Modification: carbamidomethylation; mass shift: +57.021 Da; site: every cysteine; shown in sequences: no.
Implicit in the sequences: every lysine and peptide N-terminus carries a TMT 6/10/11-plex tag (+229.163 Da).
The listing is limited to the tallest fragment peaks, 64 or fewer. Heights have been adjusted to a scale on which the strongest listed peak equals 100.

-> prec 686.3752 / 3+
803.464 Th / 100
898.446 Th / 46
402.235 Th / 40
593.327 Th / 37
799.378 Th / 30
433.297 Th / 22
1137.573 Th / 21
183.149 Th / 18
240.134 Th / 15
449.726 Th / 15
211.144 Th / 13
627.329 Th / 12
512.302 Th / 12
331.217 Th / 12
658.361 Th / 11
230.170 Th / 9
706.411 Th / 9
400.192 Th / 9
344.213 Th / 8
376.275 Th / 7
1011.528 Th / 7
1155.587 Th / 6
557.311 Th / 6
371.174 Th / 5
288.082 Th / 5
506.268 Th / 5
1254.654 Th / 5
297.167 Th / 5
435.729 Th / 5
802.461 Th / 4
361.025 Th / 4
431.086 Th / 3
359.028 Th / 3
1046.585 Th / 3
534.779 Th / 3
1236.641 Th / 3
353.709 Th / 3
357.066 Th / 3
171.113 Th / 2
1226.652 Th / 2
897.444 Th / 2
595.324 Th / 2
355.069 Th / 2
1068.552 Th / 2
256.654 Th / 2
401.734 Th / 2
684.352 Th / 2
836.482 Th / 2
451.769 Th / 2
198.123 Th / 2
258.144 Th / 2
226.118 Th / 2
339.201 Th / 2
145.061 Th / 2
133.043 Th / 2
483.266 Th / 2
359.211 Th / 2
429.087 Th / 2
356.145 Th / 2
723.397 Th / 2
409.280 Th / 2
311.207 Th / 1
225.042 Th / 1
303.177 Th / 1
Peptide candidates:
  NPAN[+0.9840]GDVIGSVPLCGK | secure, 99%
Modified residues: deamidation on N4
Chemical formula: C83[13C]8H151N21[15N]2O28S
Calculated monoisotopic mass: 2056.1029 Da
Bonds covered: 14 of 15
Observed mass: 2056.104 Da
Stretches of unproven order: P2-A3
Identified fragments:
803.46  y5
898.45  b7
402.24  y5^2+
593.33  y3
799.38  b6
433.30  y2
1137.57  b10-H2O
183.15  internal PL-CO
240.13  internal IGS-H2O
211.14  internal PL
627.33  b4
512.30  b3
230.17  cleaved tag
706.41  y4
344.21  b1
376.28  y1
1011.53  b8
1155.59  b10
371.17  internal PLC
288.08  internal N[+0.9840]GD
1254.65  b11
297.17  y3^2+
1046.59  y8
1236.64  b11-H2O
353.71  y4^2+
171.11  internal IG
1226.65  a11
1068.55  b9
684.35  b5
451.77  y6^2+
258.14  internal IGS
145.06  internal GS
133.04  imm. C(cam)

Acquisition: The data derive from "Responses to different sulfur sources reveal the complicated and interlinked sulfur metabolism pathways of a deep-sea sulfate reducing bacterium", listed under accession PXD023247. Sample: Oceanidesulfovibrio marinus. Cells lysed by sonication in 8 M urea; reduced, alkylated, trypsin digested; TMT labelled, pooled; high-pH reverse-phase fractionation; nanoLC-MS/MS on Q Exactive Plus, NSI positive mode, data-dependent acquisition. The sample was digested using trypsin. Acquisition: HCD on Q Exactive Plus.